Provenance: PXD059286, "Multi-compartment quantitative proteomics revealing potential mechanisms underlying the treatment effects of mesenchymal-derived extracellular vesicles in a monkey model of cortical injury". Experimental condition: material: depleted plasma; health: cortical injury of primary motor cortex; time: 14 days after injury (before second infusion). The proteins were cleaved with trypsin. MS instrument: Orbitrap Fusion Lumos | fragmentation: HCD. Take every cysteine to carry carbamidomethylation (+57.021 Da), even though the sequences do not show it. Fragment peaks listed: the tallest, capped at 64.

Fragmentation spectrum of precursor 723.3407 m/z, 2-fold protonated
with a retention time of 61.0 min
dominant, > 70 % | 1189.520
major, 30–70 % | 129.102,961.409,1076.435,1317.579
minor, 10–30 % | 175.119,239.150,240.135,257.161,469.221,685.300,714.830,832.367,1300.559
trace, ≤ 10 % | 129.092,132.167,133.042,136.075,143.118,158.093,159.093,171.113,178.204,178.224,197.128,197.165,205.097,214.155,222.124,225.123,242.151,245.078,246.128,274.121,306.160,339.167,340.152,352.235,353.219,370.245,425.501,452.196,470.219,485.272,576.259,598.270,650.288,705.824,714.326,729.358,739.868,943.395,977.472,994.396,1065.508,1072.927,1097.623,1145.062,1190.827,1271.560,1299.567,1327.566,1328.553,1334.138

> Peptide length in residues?
11 amino acid residues.

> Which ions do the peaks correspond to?
175.119	y1
306.160	y2
469.221	y3
598.270	y4
685.300	y5
832.367	y6
961.409	y7
1076.435	y8
1189.520	y9
1317.579	y10
257.161	b2
370.245	b3
485.272	b4
1271.560	b10
158.093	y1-NH3
452.196	y3-NH3
943.395	y7-H2O
1299.567	y10-H2O
1300.559	y10-NH3
650.288	y10-H2O++
239.150	b2-H2O
240.135	b2-NH3
352.235	b3-H2O
353.219	b3-NH3
714.830	precursor-NH3++
214.155	int(QL-CO)
242.151	int(QL)
245.078	int(DE)
136.075	imm. Y

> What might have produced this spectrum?
KQLDEFSEYMR (prob. 0.99)